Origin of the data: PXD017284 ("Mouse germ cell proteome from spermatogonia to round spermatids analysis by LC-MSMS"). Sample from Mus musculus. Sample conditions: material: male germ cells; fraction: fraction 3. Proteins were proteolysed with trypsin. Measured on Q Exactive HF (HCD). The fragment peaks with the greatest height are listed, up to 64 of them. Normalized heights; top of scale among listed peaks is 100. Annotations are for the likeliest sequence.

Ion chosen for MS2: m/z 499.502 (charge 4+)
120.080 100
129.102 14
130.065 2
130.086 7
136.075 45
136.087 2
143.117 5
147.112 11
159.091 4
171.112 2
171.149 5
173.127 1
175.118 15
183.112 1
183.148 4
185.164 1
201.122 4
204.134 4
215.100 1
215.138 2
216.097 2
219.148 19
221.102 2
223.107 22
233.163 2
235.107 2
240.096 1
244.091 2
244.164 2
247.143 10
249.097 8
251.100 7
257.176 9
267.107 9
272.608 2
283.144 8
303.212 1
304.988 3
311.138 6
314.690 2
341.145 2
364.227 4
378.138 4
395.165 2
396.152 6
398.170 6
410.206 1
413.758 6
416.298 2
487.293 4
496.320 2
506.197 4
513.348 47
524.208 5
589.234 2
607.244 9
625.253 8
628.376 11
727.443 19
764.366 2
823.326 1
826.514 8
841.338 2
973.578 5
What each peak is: 120.080 [F immonium]; 136.075 [Y immonium]; 175.118 [y1]; 215.100 [internal VD]; 219.148 [internal FV-CO]; 223.107 [internal SY-CO]; 235.107 [internal FS]; 247.143 [internal FV]; 249.097 [b2-H2O]; 251.100 [internal SY]; 257.176 [y4^2+]; 267.107 [b2]; 283.144 [internal YF-CO]; 303.212 [y2]; 311.138 [internal YF]; 314.690 [y5^2+]; 364.227 [y6^2+]; 378.138 [b3-H2O]; 395.165 [internal HEQ]; 396.152 [b3]; 398.170 [internal FSY]; 410.206 [internal YFV]; 413.758 [y7^2+]; 416.298 [y3]; 487.293 [y8^2+]; 496.320 [y4-NH3]; 506.197 [b4-H2O]; 513.348 [y4]; 524.208 [b4]; 607.244 [b5-H2O]; 625.253 [b5]; 628.376 [y5]; 727.443 [y6]; 826.514 [y7]; 841.338 [b7-H2O]; 973.578 [y8]
Ranking: {"EHEQTFSYFVVDPIKR": "confident, 99%"}
PTMs: none; Formula: C92H135N23O27; Share of listed intensity explained: 82%; Backbone bonds with an ion: 12 of 15; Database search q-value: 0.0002; Protein match: Cilia- and flagella-associated protein 300 (Cfap300, Q8CC70); Position in protein: 237-252; Taxon: Mus musculus; Observed mass: 1993.979 Da; Order taken from the database: E1-H2, F6-Y8